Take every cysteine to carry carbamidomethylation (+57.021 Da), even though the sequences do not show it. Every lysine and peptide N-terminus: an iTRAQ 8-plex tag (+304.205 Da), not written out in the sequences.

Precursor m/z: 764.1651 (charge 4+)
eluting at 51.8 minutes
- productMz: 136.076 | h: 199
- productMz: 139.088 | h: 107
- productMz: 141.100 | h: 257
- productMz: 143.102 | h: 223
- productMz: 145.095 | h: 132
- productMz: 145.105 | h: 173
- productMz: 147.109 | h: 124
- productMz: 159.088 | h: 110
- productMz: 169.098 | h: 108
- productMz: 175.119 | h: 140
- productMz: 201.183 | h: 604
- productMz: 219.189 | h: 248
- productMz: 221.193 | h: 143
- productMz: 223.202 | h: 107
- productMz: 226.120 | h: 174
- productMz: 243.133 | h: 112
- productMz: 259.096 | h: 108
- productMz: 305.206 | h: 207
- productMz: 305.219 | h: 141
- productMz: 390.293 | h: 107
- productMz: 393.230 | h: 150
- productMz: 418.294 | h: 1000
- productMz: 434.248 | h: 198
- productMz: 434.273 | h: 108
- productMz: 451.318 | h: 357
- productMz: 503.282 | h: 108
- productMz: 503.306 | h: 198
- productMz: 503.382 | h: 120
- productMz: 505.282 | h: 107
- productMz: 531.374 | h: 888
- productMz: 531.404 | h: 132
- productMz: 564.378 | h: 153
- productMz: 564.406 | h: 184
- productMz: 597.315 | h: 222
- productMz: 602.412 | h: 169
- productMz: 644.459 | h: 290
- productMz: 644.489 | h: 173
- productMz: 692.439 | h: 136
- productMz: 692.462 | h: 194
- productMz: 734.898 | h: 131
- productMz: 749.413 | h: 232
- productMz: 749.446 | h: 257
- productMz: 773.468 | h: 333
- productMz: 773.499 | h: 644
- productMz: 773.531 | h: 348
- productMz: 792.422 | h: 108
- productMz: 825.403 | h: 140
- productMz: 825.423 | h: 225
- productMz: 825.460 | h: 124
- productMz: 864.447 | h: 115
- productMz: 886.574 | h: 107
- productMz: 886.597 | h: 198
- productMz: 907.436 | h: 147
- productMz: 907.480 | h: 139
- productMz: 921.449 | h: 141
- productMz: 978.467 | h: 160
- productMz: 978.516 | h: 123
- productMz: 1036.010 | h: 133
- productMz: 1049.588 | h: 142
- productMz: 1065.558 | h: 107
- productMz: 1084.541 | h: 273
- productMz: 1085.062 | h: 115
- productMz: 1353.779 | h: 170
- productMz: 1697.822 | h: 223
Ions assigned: 175.119 = y1 | 390.293 = a1 | 418.294 = b1 | 503.282 = y5 | 503.382 = a2 | 531.374 = b2 | 644.459 = b3 | 734.898 = y11 2+ | 749.413 = y7 | 773.499 = b4 | 792.422 = y12 2+ | 864.447 = y8 | 886.597 = b5 | 1036.010 = y17 2+ | 1084.541 = y18 2+ | 1353.779 = y10
Likeliest peptide: IILELPAGMLDDDKGDFVGTAVR (99%)
PTMs: only the fixed ones; Formula: C122[13C]14H225N33[15N]2O41S; Theoretical neutral mass: 3052.6728 Da

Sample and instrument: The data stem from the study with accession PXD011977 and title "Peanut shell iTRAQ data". The material is from Arachis hypogaea. Protease for the digest: trypsin. The instrument used was TripleTOF 5600.